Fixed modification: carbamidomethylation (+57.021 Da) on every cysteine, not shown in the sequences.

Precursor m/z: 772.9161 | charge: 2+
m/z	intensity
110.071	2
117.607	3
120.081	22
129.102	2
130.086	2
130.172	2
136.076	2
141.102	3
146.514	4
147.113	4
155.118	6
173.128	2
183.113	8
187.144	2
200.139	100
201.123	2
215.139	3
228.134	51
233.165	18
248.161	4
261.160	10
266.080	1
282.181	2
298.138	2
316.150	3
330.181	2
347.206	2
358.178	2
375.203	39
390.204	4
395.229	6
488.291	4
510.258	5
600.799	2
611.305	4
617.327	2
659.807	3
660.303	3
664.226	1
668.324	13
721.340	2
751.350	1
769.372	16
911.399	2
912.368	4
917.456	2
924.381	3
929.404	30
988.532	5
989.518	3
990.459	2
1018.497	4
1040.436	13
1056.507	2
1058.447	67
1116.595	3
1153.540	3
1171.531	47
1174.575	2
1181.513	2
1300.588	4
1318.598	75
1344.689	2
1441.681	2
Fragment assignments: 147.113 y1 +K; 988.532 y8; 1116.595 y9 +Q; 1344.689 y11 +DL; 201.123 b2 +VT; 316.150 b3 +D; 129.102 y1-H2O; 130.086 y1-NH3; 183.113 b2-H2O; 298.138 b3-H2O; 769.372 b7-NH3; 173.128 a2
Possible peptides:
1. VTDLQTQLEELQK, probability 90%
Modifications: none
Monoisotopic mass: 1543.8094 Da
Intensity explained: 8%
Cleavages seen: 5 of 12
Order taken from the database: V1-T2, T6-Q12
Probably co-isolated: NIFIECTGTDFTK/2 at m/z 773.37, with 228.134 b2; 248.161 y2; 375.203 b3; 395.229 y3; 510.258 y4; 611.305 y5; 617.327 b5; 668.324 y6; 929.404 y8; 1058.447 y9; 1171.531 y10; 1318.598 y11

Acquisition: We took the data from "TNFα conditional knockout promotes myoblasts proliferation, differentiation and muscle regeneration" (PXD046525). Taxon: Mus musculus. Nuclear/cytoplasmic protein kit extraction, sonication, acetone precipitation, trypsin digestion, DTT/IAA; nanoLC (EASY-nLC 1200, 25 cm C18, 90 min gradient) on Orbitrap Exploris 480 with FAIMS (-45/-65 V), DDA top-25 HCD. Conditions of this sample: material: primary myoblasts; genotype: floxed control (Tnf flox); time: 2 days differentiation; extract: nuclear protein fraction. Digestion: trypsin. MS2 spectra: HCD, acquired on Orbitrap Exploris 480.